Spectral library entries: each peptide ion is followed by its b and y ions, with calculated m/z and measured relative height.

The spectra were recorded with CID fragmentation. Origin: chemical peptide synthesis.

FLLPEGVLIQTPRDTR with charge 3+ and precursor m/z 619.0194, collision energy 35
    175.119 / 1 (y1)
    196.100 / 1 (y3++)
    261.160 / 11 (b2)
    274.151 / 1 (y4++)
    276.167 / 3 (y2)
    322.677 / 1 (y5++)
    373.201 / 1 (y6++)
    374.244 / 7 (b3)
    391.194 / 1 (y3)
    437.230 / 1 (y7++)
    471.297 / 1 (b4)
    493.773 / 1 (y8++)
    547.295 / 1 (y4)
    550.315 / 1 (y9++)
    599.849 / 1 (y10++)
    600.339 / 2 (b5)
    628.359 / 2 (y11++)
    644.347 / 1 (y5)
    657.361 / 1 (b6)
    692.881 / 1 (y12++)
    732.932 / 1 (b13++)
    741.407 / 100 (y13++)
    745.395 / 1 (y6)
    756.429 / 1 (b7)
    790.446 / 5 (b14++)
    797.949 / 32 (y14++)
    840.970 / 1 (b15++)
    854.491 / 1 (y15++)
    869.513 / 1 (b8)
    873.454 / 1 (y7)
    982.597 / 1 (b9)
    986.538 / 1 (y8)
    1099.622 / 1 (y9)
    1110.656 / 1 (b10)
    1198.690 / 1 (y10)
    1211.703 / 1 (b11)
    1255.712 / 1 (y11)
    1308.756 / 1 (b12)
    1384.754 / 1 (y12)
    1481.807 / 1 (y13)

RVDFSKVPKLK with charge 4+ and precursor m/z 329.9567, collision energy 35
    130.102 / 6 (y3+++)
    147.113 / 7 (y1)
    162.453 / 1 (y4+++)
    186.106 / 2 (b3++)
    194.650 / 1 (y3++)
    195.476 / 1 (y5+++)
    238.174 / 1 (y6+++)
    243.176 / 5 (y4++)
    245.138 / 1 (b6+++)
    256.177 / 13 (b2)
    260.197 / 9 (y2)
    267.185 / 4 (y7+++)
    278.161 / 1 (b7+++)
    292.710 / 2 (y5++)
    303.156 / 1 (b5++)
    310.512 / 16 (b8+++)
    316.208 / 100 (y8+++)
    353.210 / 2 (b9+++)
    354.550 / 3 (y9+++)
    356.758 / 8 (y6++)
    367.203 / 1 (b6++)
    371.204 / 60 (b3)
    388.292 / 4 (y3)
    390.905 / 9 (b10+++)
    400.274 / 24 (y7++)
    416.737 / 4 (b7++)
    465.264 / 6 (b8++)
    473.808 / 11 (y8++)
    485.345 / 12 (y4)
    518.272 / 5 (b4)
    529.311 / 2 (b9++)
    531.321 / 2 (y9++)
    584.413 / 6 (y5)
    605.304 / 2 (b5)
    712.508 / 1 (y6)
    733.399 / 1 (b6)

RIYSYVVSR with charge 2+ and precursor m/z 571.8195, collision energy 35
    175.119 / 33 (y1)
    262.151 / 7 (y2)
    270.192 / 5 (b2)
    312.179 / 1 (y5++)
    342.179 / 1 (b5++)
    361.219 / 9 (y3)
    391.713 / 3 (b6++)
    433.256 / 7 (b3)
    437.227 / 1 (y7++)
    441.248 / 2 (b7++)
    460.288 / 13 (y4)
    484.764 / 3 (b8++)
    520.288 / 10 (b4)
    623.351 / 14 (y5)
    683.351 / 45 (b5)
    710.383 / 31 (y6)
    782.420 / 100 (b6)
    873.446 / 93 (y7)
    881.488 / 85 (b7)
    968.520 / 54 (b8)
    986.531 / 91 (y8)

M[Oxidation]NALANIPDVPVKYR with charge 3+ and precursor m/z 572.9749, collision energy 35
    169.595 / 1 (y2++)
    175.119 / 1 (y1)
    262.086 / 21 (b2)
    283.176 / 1 (y4++)
    331.703 / 14 (y5++)
    333.123 / 29 (b3)
    338.182 / 2 (y2)
    381.237 / 28 (y6++)
    446.207 / 11 (b4)
    466.277 / 5 (y3)
    487.277 / 56 (y8++)
    517.244 / 5 (b5)
    543.819 / 16 (y9++)
    565.346 / 5 (y4)
    600.840 / 33 (y10++)
    631.287 / 5 (b6)
    636.359 / 97 (y11++)
    662.398 / 14 (y5)
    692.901 / 100 (y12++)
    728.420 / 57 (y13++)
    744.371 / 16 (b7)
    761.467 / 4 (y6)
    771.903 / 1 (b14++)
    785.441 / 13 (y14++)
    841.424 / 1 (b8)
    876.494 / 2 (y7)
    956.451 / 7 (b9)
    973.547 / 19 (y8)
    1055.519 / 1 (b10)
    1086.631 / 1 (y9)
    1200.674 / 1 (y10)
    1251.640 / 1 (b12)

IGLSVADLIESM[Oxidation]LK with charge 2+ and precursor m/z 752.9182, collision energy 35
    260.197 / 2 (y2)
    284.197 / 2 (b3)
    371.229 / 3 (b4)
    407.232 / 9 (y3)
    425.241 / 3 (y7++)
    470.297 / 7 (b5)
    494.264 / 34 (y4)
    518.273 / 1 (y9++)
    541.334 / 4 (b6)
    567.807 / 1 (y10++)
    611.323 / 3 (y11++)
    623.307 / 50 (y5)
    656.361 / 10 (b7)
    667.865 / 4 (y12++)
    696.376 / 11 (y13++)
    736.391 / 36 (y6)
    769.445 / 9 (b8)
    849.475 / 24 (y7)
    882.529 / 11 (b9)
    964.502 / 59 (y8)
    1011.572 / 11 (b10)
    1035.539 / 100 (y9)
    1098.604 / 2 (b11)
    1134.608 / 21 (y10)
    1221.640 / 24 (y11)
    1245.640 / 3 (b12)
    1334.724 / 1 (y12)
    1358.724 / 5 (b13)
    1391.745 / 2 (y13)